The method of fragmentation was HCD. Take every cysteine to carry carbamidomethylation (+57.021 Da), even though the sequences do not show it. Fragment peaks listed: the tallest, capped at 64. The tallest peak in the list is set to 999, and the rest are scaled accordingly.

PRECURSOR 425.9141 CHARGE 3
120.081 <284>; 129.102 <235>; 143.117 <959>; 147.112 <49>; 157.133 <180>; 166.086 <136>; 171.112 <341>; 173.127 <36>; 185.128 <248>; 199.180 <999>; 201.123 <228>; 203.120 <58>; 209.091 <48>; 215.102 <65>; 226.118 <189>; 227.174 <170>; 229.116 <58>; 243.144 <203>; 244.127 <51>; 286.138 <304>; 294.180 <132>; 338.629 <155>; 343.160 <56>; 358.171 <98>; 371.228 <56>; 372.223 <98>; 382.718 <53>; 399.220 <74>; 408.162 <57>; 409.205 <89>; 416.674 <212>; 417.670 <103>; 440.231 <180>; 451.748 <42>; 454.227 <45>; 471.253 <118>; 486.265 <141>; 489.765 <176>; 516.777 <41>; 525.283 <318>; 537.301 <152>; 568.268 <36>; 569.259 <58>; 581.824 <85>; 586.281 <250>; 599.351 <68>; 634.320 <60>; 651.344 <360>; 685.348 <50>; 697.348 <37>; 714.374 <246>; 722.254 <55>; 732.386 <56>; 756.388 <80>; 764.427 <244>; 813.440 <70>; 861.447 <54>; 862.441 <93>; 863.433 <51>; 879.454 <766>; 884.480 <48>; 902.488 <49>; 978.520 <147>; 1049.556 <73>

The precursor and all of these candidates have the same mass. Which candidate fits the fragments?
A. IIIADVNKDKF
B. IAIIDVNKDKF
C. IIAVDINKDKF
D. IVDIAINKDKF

Chosen: C (IIAVDINKDKF). The number of matched b and y ions is 9 for A, 9 for B, 15 for C and 8 for D.

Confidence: firm
Marked peaks:
- 120.081: imm(F)
- 143.117: int AV-CO
- 157.133: int IA-CO
- 166.086: y1
- 171.112: int AV
- 185.128: int IA
- 199.180: a2
- 201.123: int DI-CO
- 215.102: int VD
- 227.174: b2
- 229.116: int DI
- 243.144: int NK
- 244.127: int KD
- 286.138: int AVD
- 294.180: y2
- 343.160: int DIN
- 358.171: int NKD
- 372.223: int KDK
- 382.718: y6++
- 399.220: int IAVD
- 409.205: y3
- 440.231: y7++
- 471.253: int DINK
- 486.265: int NKDK
- 489.765: y8++
- 525.283: y9++
- 537.301: y4
- 581.824: y10++
- 634.320: y5-NH3
- 651.344: y5
- 764.427: y6
- 861.447: y7-H2O
- 879.454: y7
- 978.520: y8
- 1049.556: y9